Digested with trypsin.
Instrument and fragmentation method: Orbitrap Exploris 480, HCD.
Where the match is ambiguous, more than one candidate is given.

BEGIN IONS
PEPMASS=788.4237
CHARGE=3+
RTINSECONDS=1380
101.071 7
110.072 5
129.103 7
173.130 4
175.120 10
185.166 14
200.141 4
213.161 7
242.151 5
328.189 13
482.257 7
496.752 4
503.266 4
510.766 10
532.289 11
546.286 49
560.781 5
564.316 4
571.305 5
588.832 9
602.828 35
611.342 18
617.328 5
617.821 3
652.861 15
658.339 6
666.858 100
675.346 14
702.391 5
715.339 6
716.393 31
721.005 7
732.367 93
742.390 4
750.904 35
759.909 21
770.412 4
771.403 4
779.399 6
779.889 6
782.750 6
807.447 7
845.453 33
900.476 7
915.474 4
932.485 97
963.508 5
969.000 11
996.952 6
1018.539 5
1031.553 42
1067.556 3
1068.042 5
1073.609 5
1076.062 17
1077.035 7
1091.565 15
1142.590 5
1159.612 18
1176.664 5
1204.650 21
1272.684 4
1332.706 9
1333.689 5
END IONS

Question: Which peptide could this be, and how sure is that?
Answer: VLDVHRQDGALQVSIGQGSVER
Confidence in the match: 0.99
Also possible: n/a

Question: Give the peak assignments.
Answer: 175.120 y1 +R, 675.346 y6, 732.367 y7 +G, 845.453 y8 +I, 932.485 y9 +S, 1031.553 y10 +V, 1159.612 y11 +Q, 900.476 y17²⁺, 969.000 y18²⁺ +H, 1018.539 y19²⁺ +V, 1076.062 y20²⁺ +D, 213.161 b2 +VL, 328.189 b3 +D, 564.316 b5 +VH, 963.508 b8 +RQD, 482.257 b8²⁺, 510.766 b9²⁺ +G, 1091.565 b10 +A, 546.286 b10²⁺, 1204.650 b11 +L, 602.828 b11²⁺, 1332.706 b12 +Q, 666.858 b12²⁺, 716.393 b13²⁺ +V, 759.909 b14²⁺ +S, 715.339 y7-NH3, 1142.590 y11-NH3, 571.305 y11-H2O²⁺, 658.339 b12-NH3²⁺, 750.904 b14-H2O²⁺, 807.447 b15-H2O²⁺, 185.166 a2, 782.750 p-NH3³⁺, 242.151 int(LQ), 101.071 imm. Q, 110.072 imm. H

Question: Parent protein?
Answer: Anaerobic glycerol-3-phosphate dehydrogenase, B subunit, putative (DVU_1939, Q72AQ3, Nitratidesulfovibrio vulgaris), residues 284 to 305.